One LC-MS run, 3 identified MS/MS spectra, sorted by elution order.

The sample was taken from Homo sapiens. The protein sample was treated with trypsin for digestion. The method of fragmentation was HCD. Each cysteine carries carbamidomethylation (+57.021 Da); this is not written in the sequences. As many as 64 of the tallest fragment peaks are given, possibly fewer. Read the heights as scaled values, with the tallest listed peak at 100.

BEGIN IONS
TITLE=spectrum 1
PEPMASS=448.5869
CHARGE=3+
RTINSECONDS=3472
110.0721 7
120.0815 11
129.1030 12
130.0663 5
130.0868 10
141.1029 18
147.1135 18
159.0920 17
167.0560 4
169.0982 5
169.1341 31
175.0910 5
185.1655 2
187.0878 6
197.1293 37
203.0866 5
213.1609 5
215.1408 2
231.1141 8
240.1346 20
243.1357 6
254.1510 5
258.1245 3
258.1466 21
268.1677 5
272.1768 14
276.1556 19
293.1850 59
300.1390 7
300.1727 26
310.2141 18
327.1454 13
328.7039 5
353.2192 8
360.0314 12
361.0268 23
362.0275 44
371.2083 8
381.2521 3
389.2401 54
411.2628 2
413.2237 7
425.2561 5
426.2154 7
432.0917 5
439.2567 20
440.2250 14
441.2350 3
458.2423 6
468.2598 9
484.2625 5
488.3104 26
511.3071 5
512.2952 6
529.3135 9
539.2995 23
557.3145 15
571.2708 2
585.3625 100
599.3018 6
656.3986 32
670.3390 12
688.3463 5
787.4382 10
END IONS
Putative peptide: LWASVMAPVLEK
Match probability: 99%
Other possibilities: -
Precursor neutral mass: 1342.739 Da
Peaks accounted for: 147.1135 is y1 | 276.1556 is y2 | 389.2401 is y3 | 488.3104 is y4 | 585.3625 is y5 | 293.1850 is y5^2 | 656.3986 is y6 | 328.7039 is y6^2 | 787.4382 is y7 | 300.1727 is b2 | 371.2083 is b3 | 458.2423 is b4 | 557.3145 is b5 | 688.3463 is b6 | 129.1030 is y1-H2O | 130.0868 is y1-NH3 | 258.1466 is y2-H2O | 130.0663 is y2-NH3^2 | 440.2250 is b4-H2O | 539.2995 is b5-H2O | 670.3390 is b6-H2O | 272.1768 is a2 | 529.3135 is a5 | 141.1029 is int(AP-CO) | 169.0982 is int(AP) | 169.1341 is int(PV-CO) | 175.0910 is int(MA-CO) | 185.1655 is int(VL-CO) | 197.1293 is int(PV) | 203.0866 is int(MA) | 213.1609 is int(VL) | 215.1408 is int(LE-CO) | 243.1357 is int(LE) | 258.1245 is int(WA) | 268.1677 is int(APV) | 300.1390 is int(MAP) | 310.2141 is int(PVL) | 381.2521 is int(APVL) | 439.2567 is int(PVLE) | 159.0920 is W immonium

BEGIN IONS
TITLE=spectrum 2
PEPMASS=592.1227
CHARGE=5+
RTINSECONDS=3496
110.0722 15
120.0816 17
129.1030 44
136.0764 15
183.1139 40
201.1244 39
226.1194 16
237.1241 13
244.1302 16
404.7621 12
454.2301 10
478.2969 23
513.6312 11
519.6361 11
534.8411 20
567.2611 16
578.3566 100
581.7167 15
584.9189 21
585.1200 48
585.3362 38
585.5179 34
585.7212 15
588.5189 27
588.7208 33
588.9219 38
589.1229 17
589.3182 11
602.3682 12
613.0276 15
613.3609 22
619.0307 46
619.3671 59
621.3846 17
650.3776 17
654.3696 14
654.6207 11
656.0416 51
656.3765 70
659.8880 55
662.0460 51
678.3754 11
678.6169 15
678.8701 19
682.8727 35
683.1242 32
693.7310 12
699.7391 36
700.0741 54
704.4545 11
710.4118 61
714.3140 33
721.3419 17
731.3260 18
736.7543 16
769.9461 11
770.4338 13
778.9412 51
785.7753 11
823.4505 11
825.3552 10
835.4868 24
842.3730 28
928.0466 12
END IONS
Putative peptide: EVDKMEQLEGKLHTYSLFGLPRLPR
Match probability: 90%
Other possibilities: -
Precursor neutral mass: 2955.577 Da
Peaks accounted for: 404.7621 is y7^2 | 478.2969 is y8^2 | 534.8411 is y9^2 | 578.3566 is y10^2 | 659.8880 is y11^2 | 710.4118 is y12^2 | 778.9412 is y13^2 | 835.4868 is y14^2 | 928.0466 is y16^2 | 619.0307 is y16^3 | 662.0460 is y17^3 | 699.7391 is y18^3 | 621.3846 is y5-NH3 | 770.4338 is y13-NH3^2 | 454.2301 is b4-H2O | 714.3140 is b6-H2O | 842.3730 is b7-H2O | 201.1244 is a2 | 588.5189 is precursor-H2O^5 | 588.7208 is precursor-NH3^5 | 244.1302 is int(DK) | 110.0722 is H immonium | 120.0816 is F immonium | 136.0764 is Y immonium | 588.9219 is precursor-NH3^5 isotope | 589.1229 is precursor-NH3^5 2nd isotope | 589.3182 is precursor-NH3^5 3rd isotope | 619.3671 is y16^3 isotope | 700.0741 is y18^3 isotope

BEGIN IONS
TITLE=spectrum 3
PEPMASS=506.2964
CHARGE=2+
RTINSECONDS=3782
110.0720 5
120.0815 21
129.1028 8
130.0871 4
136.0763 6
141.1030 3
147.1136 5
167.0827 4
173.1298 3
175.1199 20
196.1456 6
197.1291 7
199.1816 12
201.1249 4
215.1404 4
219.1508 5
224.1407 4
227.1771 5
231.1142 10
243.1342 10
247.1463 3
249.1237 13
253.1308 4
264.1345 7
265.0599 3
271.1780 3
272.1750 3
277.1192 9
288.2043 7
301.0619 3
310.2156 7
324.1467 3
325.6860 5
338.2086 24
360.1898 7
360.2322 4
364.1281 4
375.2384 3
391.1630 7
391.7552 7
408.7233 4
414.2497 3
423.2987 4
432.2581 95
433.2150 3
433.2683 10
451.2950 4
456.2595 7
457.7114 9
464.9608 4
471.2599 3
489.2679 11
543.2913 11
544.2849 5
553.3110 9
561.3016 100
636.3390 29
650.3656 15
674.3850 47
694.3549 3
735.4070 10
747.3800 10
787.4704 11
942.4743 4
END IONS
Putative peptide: [Gln->pyro-Glu]-QLLLEGSLR
Match probability: 99%
Other possibilities: -
Precursor neutral mass: 1010.578 Da
Peaks accounted for: 175.1199 is y1 | 288.2043 is y2 | 375.2384 is y3 | 432.2581 is y4 | 561.3016 is y5 | 674.3850 is y6 | 787.4704 is y7 | 338.2086 is b3 | 451.2950 is b4 | 271.1780 is y2-NH3 | 414.2497 is y4-H2O | 543.2913 is y5-H2O | 197.1291 is a2 | 310.2156 is a3 | 423.2987 is a4 | 173.1298 is int(SL-CO) | 199.1816 is int(LL-CO) | 201.1249 is int(SL) | 215.1404 is int(LE-CO) | 227.1771 is int(LL) | 243.1342 is int(LE)